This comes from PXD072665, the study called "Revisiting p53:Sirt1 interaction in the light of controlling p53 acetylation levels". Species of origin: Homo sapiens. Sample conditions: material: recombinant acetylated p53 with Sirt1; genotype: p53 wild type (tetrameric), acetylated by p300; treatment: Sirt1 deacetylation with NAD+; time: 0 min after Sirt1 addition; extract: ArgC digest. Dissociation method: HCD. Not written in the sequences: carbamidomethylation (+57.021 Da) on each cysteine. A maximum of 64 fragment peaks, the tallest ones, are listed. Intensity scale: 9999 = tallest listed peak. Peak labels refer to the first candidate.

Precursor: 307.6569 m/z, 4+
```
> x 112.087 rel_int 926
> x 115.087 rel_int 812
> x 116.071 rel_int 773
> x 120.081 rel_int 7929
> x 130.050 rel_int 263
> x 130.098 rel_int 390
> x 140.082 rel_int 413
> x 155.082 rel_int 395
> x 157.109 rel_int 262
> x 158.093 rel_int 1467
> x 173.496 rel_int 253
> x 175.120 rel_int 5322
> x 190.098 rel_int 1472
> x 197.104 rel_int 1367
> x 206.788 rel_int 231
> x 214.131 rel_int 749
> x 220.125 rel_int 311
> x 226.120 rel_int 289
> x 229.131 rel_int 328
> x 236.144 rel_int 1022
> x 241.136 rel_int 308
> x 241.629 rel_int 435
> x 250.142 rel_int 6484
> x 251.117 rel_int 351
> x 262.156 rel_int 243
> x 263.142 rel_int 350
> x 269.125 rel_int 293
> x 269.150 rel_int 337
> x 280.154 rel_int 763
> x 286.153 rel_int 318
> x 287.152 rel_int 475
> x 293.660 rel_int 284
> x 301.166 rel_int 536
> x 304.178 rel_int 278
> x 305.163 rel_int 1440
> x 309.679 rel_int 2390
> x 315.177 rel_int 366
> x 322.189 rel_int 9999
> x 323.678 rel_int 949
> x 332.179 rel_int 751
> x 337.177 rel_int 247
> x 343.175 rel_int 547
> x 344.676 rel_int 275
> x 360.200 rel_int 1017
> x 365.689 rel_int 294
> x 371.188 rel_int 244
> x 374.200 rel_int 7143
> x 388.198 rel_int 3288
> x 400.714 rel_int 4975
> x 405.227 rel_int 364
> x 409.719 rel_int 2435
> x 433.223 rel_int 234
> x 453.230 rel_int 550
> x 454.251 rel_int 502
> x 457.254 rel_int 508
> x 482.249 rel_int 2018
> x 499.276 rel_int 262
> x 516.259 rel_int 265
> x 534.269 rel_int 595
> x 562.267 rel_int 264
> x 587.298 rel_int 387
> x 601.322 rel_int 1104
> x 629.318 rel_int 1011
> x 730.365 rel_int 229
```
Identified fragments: {"112.087": "R-NH3 immonium", "120.081": "F immonium", "157.109": "y1-H2O+", "158.093": "y1-NH3+", "175.120": "y1+", "197.104": "b2-NH3+", "214.131": "b2+", "241.136": "b4-H2O++", "241.629": "b4-NH3++", "250.142": "b4++", "286.153": "int. RE", "304.178": "y2-H2O+", "305.163": "y2-NH3+", "315.177": "a3+", "322.189": "y2+", "323.678": "b5++", "343.175": "b3+", "388.198": "b6++", "433.223": "int. ERF", "453.230": "y3+", "482.249": "b4-NH3+", "499.276": "b4+", "562.267": "int. ERFE", "629.318": "b5-NH3+"}
Peptide: GRERFEMFR
Chance of being right: 0.99
Formula: C53H82N18O14S; Theoretical neutral mass: 1226.5979 Da; Error: +0.5 ppm; Bond coverage: 7 of 8; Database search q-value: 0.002; Protein: Cellular tumor antigen p53 (TP53, P04637); Observed mass: 1226.598 Da